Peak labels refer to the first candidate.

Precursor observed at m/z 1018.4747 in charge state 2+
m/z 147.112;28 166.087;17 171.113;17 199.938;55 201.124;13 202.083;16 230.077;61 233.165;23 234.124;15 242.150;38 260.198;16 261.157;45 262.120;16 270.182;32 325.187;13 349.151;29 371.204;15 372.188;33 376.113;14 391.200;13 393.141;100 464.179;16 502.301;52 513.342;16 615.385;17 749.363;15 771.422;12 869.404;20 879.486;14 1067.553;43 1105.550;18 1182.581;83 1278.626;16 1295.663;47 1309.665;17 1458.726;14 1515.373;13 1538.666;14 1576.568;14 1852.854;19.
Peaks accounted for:
ion	m/z
y1 +K	147.112
y2 +N	261.157
y4 +LQ	502.301
y5 +I	615.385
y7 +YT	879.486
y9 +GM	1067.553
y10 +N(+0.98)	1182.581
y11 +L	1295.663
y12 +Y	1458.726
b2 +ND	230.077
b3 +Y	393.141
b4 +A	464.179
y3-H2O	371.204
y3-NH3	372.188
y11-NH3	1278.626
b3-NH3	376.113
a2	202.083
int(LQ)	242.150
int(YAN)	349.151
int(NYL)	391.200
Interpretation: NDYANYLN(+0.98)GMYTILQNK (99%)
Chemical formula: C90H134N22O30S
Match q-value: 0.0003
Source protein: Galactokinase (galK, A0A0B7GUW5)
Location: 106-122
Order not shown by the fragments: N1-D2, G9-M10, Y11-T12, L14-Q15

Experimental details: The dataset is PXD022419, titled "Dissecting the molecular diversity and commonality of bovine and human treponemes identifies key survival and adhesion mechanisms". Recorded for this sample: organism: Treponema phagedenis; material: cell pellet. Protease: trypsin. The spectra were recorded on Q Exactive.